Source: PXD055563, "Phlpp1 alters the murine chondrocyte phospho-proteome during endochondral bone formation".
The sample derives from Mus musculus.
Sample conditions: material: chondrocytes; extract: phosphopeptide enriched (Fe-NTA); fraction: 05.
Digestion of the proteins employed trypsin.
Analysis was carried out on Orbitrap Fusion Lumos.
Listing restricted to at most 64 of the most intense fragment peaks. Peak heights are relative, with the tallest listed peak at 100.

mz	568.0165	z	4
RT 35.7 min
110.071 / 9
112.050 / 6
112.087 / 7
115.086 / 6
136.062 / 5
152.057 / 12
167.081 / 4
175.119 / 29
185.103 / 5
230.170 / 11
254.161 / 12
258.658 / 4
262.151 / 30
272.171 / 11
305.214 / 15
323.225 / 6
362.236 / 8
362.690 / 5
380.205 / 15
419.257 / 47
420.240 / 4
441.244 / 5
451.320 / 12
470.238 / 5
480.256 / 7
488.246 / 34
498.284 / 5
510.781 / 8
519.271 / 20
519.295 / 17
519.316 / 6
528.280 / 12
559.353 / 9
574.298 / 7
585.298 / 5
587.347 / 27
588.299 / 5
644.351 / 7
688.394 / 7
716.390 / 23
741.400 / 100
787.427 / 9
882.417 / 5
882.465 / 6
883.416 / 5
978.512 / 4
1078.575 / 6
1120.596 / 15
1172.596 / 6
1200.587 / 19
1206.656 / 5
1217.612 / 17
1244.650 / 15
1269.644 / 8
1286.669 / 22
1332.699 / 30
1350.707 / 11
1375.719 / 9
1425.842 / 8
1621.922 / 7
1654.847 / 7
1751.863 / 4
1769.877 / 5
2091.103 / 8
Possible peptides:
1) [+304.2071]-GGPAEAPS[+79.9663]PRGS[+79.9663]PRPESR, near certain
Mods: a TMTpro tag on the N-terminus, phosphorylation on S8 and phosphorylation on S12
Chemical formula: C82[13C]7H148N28[15N]2O35P2
Theoretical neutral mass: 2268.0374 Da
Mass error: -0.2 ppm
Matched intensity: 50%
Precursor neutral mass: 2268.037 Da
Residues whose order the peaks leave open: P3-A4, P7-S12, P15-E16
Ion assignments: R-NH3 immonium = 112.087, y(1) = 175.119, internal-PR = 254.161, y(2) = 262.151, tag ion = 305.214, b(1) = 362.236, y(6)-NH3++ = 362.690, b(2) = 419.257, y(4)-H2O = 470.238, internal-PRPE = 480.256, y(4) = 488.246, a(4) = 559.353, b(4) = 587.347, y(5) = 644.351, a(5) = 688.394, b(5) = 716.390, y(6) = 741.400, b(6) = 787.427, y(10)-H3PO4 = 1120.596, b(10)-H3PO4 = 1206.656